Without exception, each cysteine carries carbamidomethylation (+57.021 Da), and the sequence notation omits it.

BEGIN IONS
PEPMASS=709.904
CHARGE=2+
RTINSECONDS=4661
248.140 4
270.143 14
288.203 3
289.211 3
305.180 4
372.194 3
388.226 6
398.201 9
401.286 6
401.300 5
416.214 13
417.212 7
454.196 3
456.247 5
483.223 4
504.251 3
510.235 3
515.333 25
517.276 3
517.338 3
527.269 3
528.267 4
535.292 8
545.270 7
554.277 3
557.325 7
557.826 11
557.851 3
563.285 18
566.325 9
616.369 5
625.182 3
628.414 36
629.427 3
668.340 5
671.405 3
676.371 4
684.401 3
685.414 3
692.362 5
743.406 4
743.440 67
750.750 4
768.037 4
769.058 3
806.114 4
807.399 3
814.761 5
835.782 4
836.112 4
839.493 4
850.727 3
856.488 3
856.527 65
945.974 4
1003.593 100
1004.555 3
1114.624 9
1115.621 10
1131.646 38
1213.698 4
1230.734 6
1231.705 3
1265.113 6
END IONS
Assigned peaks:
288.20 → y_2
401.29 → y_3
515.33 → y_4
628.41 → y_5
743.44 → y_6
856.53 → y_7
1003.59 → y_8
1131.65 → y_9
566.33 → y_9++
1230.73 → y_10
416.21 → b_4
563.29 → b_5
676.37 → b_6
839.49 → y_7-NH3
1114.62 → y_9-NH3
557.33 → y_9-H2O++
557.83 → y_9-NH3++
1213.70 → y_10-NH3
270.14 → b_3-H2O
398.20 → b_4-H2O
545.27 → b_5-H2O
456.25 → int IDIN
1115.62 → y_9-NH3 isotope
Proposed peptide: TSVQFIDINLIR
Match probability: 0.50
Lower-ranked matches: TSVQFIDLNLIR, probability 0.50
Mass alone cannot separate the I and L versions.
Measured neutral mass: 1417.793 Da

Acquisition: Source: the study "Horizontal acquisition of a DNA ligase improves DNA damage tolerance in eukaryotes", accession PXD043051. The material is from Adineta vaga. Sample details: material: whole animal soluble protein extract. Protein cleavage by trypsin. Run on timsTOF Pro.